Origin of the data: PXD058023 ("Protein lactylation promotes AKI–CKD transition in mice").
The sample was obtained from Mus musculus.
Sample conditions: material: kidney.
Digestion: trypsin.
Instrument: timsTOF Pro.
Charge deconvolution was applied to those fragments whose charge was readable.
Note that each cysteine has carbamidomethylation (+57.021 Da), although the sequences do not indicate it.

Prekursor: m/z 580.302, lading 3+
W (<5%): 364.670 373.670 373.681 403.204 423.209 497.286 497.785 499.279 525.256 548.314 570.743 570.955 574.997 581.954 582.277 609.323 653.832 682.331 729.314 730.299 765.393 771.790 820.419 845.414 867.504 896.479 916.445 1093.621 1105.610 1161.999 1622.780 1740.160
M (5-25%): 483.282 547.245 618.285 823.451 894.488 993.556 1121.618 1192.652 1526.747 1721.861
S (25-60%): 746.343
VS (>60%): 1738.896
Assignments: 364.670 [y6-H2O++], 373.670 [y6++], 423.209 [y7++], 497.286 [b8++], 547.245 [y4+], 609.323 [b5+], 618.285 [y5+], 729.314 [y6-NH3+], 746.343 [y6+], 820.419 [y13++], 823.451 [b6+], 845.414 [y7+], 894.488 [b7+], 916.445 [y8+], 993.556 [b8+], 1093.621 [a9+], 1121.618 [b9+], 1192.652 [b10+], 1526.747 [y12+], 1622.780 [y13-NH3+], 1738.896 [p+]
Best hit: VLQHMK(+86.04)AVQADQER - 90%
Modified residues: hydroxyisobutyrylation on K6
Chemical formula: C73H123N23O24S
Calculated mass: 1737.8832 Da
Backbone bonds with an ion: 8 of 13
Order taken from the database: Q3-M5, D11-R14